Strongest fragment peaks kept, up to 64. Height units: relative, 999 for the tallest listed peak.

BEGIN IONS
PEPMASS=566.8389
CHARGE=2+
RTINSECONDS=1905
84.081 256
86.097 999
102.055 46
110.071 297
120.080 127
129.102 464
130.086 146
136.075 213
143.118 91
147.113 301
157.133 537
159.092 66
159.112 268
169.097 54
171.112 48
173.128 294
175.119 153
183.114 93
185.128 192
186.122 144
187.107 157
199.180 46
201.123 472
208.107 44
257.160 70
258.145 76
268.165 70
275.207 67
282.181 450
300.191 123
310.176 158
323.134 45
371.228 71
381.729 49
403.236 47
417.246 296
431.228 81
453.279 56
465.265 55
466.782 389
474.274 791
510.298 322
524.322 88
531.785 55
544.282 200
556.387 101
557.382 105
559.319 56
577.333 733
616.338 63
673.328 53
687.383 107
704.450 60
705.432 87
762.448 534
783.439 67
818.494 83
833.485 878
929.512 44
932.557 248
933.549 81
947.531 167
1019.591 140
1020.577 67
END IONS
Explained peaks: K-17 immonium at 84.081; L/I immonium at 86.097; y1-18 at 129.102; y1-17 at 130.086; Y immonium at 136.075; internal VA-28 at 143.118; y1 at 147.113; internal SV-28 at 159.112; internal SV-18 at 169.097; internal VA at 171.112; a2 at 173.128; b2-18 at 183.114; internal GK at 186.122; internal SV at 187.107; b2 at 201.123; internal AGK at 257.160; internal SVA at 258.145; internal PGL at 268.165; b3-18 at 282.181; b3 at 300.191; y2 at 310.176; b4 at 371.228; y7(2+) at 381.729; y8(2+) at 417.246; internal PGLY at 431.228; y9(2+) at 466.782; y10(2+) at 510.298; y5 at 577.333; y6 at 705.432; y7 at 762.448; y8 at 833.485; y9 at 932.557; y10 at 1019.591
Proposed peptide: LSVAGKPGLYK (99%)
Modifications: none; Molecular formula: C53H89N13O14; Calculated mass: 1131.6652 Da; Precursor mass error: -1.7 ppm; Bond coverage: 8 of 10; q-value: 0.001

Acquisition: Sample source (organism): Maribacter sp. MAR_2009_72. Sample conditions: strain: MAR_2009_72 (DSM 29384); material: cells; medium: HaHa_100V with 0.3 g/L casamino acids; treatment: galactose; dose: 2 g/L; time: harvest at OD600 0.25. The protease here was trypsin. For these measurements the instrument was Q Exactive HF and fragmentation was done by HCD.